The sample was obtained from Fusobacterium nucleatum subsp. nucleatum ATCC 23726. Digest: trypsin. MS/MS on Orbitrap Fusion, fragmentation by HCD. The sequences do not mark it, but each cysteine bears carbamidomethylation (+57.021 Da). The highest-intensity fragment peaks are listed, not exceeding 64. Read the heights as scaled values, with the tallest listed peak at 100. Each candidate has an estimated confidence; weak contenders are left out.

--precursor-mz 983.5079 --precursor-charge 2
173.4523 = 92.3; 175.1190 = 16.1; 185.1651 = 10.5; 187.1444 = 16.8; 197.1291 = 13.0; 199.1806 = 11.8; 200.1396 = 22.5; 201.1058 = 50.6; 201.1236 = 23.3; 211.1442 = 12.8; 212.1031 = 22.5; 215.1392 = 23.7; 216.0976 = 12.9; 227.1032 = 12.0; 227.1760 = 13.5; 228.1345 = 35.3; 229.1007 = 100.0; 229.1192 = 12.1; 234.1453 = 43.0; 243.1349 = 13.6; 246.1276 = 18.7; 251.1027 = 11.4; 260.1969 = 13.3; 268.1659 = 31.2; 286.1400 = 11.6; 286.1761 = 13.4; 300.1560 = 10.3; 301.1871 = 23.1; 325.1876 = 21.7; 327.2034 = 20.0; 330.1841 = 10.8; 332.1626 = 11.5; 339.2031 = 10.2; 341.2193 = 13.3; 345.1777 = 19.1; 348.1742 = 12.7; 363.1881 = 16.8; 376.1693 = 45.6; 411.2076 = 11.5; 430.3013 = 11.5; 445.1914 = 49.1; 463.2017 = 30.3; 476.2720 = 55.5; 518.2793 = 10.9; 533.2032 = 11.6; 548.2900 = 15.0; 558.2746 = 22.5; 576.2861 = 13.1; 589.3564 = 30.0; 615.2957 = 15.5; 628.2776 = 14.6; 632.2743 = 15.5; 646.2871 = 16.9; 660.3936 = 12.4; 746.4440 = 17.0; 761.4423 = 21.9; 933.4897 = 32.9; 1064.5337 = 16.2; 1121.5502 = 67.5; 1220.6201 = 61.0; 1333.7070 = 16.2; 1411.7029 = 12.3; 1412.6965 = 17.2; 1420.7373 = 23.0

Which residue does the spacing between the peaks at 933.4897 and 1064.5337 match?
They sit 131.0440 apart, and that matches methionine (M) (residue mass 131.0405).

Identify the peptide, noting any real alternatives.
GLPMFSIVGMGDTAILESK
Estimated probability: 99%

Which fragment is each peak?
1121.5502 y(11)+, 1220.6201 y(12)+, 476.2720 y(4)+, 376.1693 internal-PMF, 234.1453 y(2)+, 933.4897 y(9)+, 268.1659 b(3)+, 463.2017 internal-PMFS, 589.3564 y(5)+, 1420.7373 y(14)+, 761.4423 y(7)+, 345.1777 y(3)-H2O+, 363.1881 y(3)+, 1064.5337 y(10)+, 1333.7070 y(13)+, 615.2957 b(6)-H2O+, 286.1761 internal-TAI, 576.2861 internal-PMFSI, 660.3936 y(6)+

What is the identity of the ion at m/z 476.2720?
m/z 476.2720 = y(4)+; the last 4 residues (LESK), charge 1+.

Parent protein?
Mg chelatase-like protein (comM, D5RF98), residues 27 to 45.

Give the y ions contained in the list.
y2, y3, y4, y5, y6, y7, y9, y10, y11, y12, y13 and y14.